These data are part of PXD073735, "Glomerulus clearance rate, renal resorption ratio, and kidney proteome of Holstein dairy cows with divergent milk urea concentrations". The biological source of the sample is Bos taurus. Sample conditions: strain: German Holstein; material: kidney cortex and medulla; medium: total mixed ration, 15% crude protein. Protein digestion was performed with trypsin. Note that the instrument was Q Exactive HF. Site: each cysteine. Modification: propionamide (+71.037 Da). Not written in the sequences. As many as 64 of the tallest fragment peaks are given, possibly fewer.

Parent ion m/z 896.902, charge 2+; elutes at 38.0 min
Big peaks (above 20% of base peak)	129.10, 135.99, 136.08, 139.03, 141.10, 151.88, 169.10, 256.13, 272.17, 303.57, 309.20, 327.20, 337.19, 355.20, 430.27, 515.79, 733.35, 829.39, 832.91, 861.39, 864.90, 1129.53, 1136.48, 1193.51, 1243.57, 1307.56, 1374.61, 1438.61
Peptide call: APSVMNGGAQM[Oxidation]WM[Oxidation]QPR [99%]
Mods: oxidation on M11 and oxidation on M13
Backbone bonds with an ion: 9 of 15
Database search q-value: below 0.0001
Source protein: Na(+)/H(+) exchange regulatory cofactor NHE-RF3 (PDZK1, Q3T0X8)
Location: 118-133
Taxon: Bos taurus
Order not fixed by the main ion series: G8-M11, W12-Q14, P15-R16
Fragment matches: a2+ 141.10; b2+ 169.10; b3+ 256.13; y2+ 272.17; a4+ 327.20; b4-H2O+ 337.19; b4+ 355.20; y5+ 733.35; y15++ 861.39; precursor-CH4SO++ 864.90; y10-CH4SO+ 1129.53; y9+ 1136.48; y10+ 1193.51; y11-CH4SO+ 1243.57; y11+ 1307.56; y12-CH4SO+ 1374.61; y12+ 1438.61